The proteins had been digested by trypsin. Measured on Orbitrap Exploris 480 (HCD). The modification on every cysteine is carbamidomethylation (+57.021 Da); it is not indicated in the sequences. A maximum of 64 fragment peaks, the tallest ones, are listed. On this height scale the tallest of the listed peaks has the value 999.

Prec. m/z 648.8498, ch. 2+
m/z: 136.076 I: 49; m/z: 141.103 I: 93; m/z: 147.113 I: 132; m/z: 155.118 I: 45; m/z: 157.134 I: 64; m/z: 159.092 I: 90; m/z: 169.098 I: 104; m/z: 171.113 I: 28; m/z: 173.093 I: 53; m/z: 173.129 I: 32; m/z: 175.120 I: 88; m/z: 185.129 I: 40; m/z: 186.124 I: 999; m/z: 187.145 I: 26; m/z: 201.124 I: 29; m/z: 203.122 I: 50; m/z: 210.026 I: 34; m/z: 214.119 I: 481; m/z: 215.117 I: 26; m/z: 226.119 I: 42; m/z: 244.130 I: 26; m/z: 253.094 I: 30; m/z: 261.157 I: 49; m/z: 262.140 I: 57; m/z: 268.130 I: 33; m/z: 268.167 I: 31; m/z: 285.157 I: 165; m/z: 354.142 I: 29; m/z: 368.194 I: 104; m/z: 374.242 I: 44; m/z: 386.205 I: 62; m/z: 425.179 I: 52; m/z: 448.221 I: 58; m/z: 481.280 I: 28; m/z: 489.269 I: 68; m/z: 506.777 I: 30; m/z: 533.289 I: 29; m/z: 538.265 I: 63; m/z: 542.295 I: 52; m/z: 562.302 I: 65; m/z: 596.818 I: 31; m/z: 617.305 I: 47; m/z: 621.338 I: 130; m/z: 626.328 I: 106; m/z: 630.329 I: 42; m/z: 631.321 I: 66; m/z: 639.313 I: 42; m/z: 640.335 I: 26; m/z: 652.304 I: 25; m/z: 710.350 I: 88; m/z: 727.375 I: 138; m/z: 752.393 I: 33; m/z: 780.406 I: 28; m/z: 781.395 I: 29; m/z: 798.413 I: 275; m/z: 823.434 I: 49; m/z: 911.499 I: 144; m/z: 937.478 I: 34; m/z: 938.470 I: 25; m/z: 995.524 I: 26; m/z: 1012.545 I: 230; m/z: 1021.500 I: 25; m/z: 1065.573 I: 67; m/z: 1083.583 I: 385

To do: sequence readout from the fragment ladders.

The precursor at m/z 648.8498 with charge 2+ has a neutral mass of 1295.685 Da.

Here is the y series, read from the C-terminus and starting from water plus a proton (19.018):
y1 147.113: +128.095 = K
y2 261.157: +114.044 = N
y3 374.242: +113.085 = L/I
y4 489.269: +115.027 = D
y5 626.328: +137.059 = H
y6 727.375: +101.047 = T
y7 798.413: +71.038 = A
y8 911.499: +113.086 = L/I
y9 1012.545: +101.046 = T
y10 1083.583: +71.038 = A
Gap from the last y ion to MH+: 213.11 = maybe G + R, or N + V; order not shown

b-ion series, N-terminus onward, starting at 1.007 (a proton):
b2 214.119: +213.112 = maybe G + R, or N + V; order not shown
b3 285.157: +71.038 = A
b4 386.205: +101.048 = T

Putting the steps together: (213.112 Da)ATLATHDLNK. This is not a full sequence. L stands for leucine or isoleucine, which have the same mass.

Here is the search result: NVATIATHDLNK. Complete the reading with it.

213.112 = NV (calculated 213.111)
Whole peptide: calculated 1295.683 Da, measured 1295.685.

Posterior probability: 0.99
Ions assigned: 186.124 (a2), 214.119 (b2), 1083.583 (y10), 798.413 (y7), 1012.545 (y9), 285.157 (b3), 911.499 (y8), 727.375 (y6), 147.113 (y1), 626.328 (y5), 368.194 (b4-H2O), 710.350 (y6-NH3), 489.269 (y4), 1065.573 (y10-H2O), 157.134 (int(IA-CO)), 386.205 (b4), 173.093 (int(AT)), 542.295 (y10^2), 425.179 (int(ATHD)), 261.157 (y2), 374.242 (y3), 185.129 (int(IA)), 268.130 (b3-NH3), 253.094 (int(HD)), 506.777 (y9^2), 533.289 (y10-H2O^2), 354.142 (int(THD)), 780.406 (y7-H2O), 481.280 (b5-H2O), 171.113 (int(VA)), 640.335 (prec-NH3^2), 244.130 (y2-NH3), 995.524 (y9-NH3)